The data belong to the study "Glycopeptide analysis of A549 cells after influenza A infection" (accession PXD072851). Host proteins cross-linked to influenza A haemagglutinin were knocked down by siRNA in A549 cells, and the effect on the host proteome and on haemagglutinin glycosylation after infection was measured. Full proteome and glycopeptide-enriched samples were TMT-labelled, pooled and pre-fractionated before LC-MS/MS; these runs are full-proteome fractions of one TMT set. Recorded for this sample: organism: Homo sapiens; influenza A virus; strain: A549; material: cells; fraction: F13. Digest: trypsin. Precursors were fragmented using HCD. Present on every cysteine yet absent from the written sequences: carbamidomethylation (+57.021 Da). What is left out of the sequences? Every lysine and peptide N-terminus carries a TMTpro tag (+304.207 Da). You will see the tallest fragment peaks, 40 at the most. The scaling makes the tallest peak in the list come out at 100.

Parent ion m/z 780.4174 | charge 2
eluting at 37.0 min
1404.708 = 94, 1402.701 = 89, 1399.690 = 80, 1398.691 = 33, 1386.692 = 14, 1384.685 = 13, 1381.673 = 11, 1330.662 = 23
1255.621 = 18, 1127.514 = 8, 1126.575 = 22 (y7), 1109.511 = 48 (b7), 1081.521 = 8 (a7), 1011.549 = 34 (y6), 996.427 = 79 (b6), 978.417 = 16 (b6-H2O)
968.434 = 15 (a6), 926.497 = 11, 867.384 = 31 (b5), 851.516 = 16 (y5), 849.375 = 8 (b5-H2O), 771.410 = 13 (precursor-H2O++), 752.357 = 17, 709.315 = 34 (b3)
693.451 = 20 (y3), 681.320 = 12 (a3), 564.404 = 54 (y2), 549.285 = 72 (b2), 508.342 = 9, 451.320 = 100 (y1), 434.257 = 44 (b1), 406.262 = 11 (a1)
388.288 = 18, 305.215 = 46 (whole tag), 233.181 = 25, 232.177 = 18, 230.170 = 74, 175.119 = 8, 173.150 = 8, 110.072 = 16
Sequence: EDCASELK
Probability correct: 0.99
Modified residues: only the fixed ones
Mass error: +2.8 ppm
Bond coverage: 6 of 7
Neutral mass: 1558.820 Da
Order not shown by the fragments: A4-S5